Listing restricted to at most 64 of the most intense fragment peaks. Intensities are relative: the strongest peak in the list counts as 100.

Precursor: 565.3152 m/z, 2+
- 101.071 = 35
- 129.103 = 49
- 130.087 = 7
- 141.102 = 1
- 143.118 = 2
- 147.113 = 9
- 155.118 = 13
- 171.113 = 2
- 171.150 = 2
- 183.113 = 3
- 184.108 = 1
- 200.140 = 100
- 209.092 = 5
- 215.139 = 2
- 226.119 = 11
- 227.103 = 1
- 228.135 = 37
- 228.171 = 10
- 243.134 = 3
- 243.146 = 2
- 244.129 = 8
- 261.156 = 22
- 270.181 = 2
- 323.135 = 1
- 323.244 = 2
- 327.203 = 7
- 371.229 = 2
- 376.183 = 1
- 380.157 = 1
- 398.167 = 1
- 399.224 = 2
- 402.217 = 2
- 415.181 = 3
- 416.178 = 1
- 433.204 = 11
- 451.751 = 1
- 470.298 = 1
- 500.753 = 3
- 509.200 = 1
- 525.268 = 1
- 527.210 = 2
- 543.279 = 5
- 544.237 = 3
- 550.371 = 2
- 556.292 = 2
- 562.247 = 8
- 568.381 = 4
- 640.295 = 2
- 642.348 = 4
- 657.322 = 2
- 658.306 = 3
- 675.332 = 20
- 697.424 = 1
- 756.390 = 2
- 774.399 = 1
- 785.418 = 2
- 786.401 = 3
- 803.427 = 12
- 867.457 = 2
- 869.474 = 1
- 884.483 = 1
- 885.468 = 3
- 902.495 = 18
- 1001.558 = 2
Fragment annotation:
ion	m/z
y1	147.11
y2	261.16
y3	376.18
y4	433.20
y5	562.25
y6	675.33
y7	803.43
y7(2+)	402.22
y8	902.50
y8(2+)	451.75
y9	1001.56
b2	228.14
b3	327.20
b5	568.38
b6	697.42
b8	869.47
y1-H2O	129.10
y1-NH3	130.09
y2-H2O	243.15
y2-NH3	244.13
y4-NH3	416.18
y5-H2O	544.24
y6-H2O	657.32
y6-NH3	658.31
y7-H2O	785.42
y7-NH3	786.40
y8-H2O	884.48
y8-NH3	885.47
b5-H2O	550.37
a1	101.07
a2	200.14
internal LE-CO	215.14
internal VK	228.17
internal LE	243.13
internal KLE	371.23
internal LEGD	415.18
internal VKLE	470.30
Candidate: [+57.0215]-AVVKLEGDNK
Chance of being right: 85%
Other possibilities: something unlisted [15%]
Mass error: +1.7 ppm | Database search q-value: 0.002 | Precursor neutral mass: 1128.616 Da | Stretches of unproven order: none

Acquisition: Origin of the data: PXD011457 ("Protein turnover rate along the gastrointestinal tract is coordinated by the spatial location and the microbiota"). Sample species: Mus musculus. Conditions of this sample: fraction: SAX fraction pH 11. Proteins were proteolysed with trypsin. Peptide fragmentation: HCD.